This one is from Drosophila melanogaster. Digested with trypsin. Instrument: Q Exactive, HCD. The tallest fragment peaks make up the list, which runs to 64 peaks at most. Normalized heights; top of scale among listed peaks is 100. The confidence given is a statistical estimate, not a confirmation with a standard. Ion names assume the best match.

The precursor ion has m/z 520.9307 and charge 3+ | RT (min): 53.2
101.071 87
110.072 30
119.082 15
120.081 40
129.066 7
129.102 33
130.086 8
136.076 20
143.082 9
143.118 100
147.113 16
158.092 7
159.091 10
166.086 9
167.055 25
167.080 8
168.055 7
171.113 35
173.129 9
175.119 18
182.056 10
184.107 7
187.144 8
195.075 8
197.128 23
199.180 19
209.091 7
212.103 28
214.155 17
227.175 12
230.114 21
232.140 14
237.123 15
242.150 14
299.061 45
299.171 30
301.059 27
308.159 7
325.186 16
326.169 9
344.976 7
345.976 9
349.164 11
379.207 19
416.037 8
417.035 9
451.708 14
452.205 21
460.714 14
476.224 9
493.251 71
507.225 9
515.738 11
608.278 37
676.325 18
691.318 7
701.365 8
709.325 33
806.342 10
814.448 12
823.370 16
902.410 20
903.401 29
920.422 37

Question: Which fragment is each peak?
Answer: 175.119 y1, 232.140 y2, 379.207 y3, 493.251 y4, 608.278 y5, 709.325 y6, 823.370 y7, 920.422 y8, 460.714 y8^2+, 171.113 b2, 299.171 b3, 158.092 y1-17, 476.224 y4-17, 691.318 y6-18, 806.342 y7-17, 902.410 y8-18, 903.401 y8-17, 451.708 y8-18^2+, 452.205 y8-17^2+, 515.738 y9-18^2+, 143.118 a2, 184.107 int. PN-28, 212.103 int. PN, 214.155 int. LQ-28, 230.114 int. TQ, 242.150 int. LQ, 101.071 Q immonium, 120.081 F immonium

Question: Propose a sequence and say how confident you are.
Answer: GLQLTQPNTN(deam)NFGR (prob. 0.99)

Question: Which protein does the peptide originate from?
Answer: Small ribosomal subunit protein eS17 (RpS17, P17704), residues 116 to 129.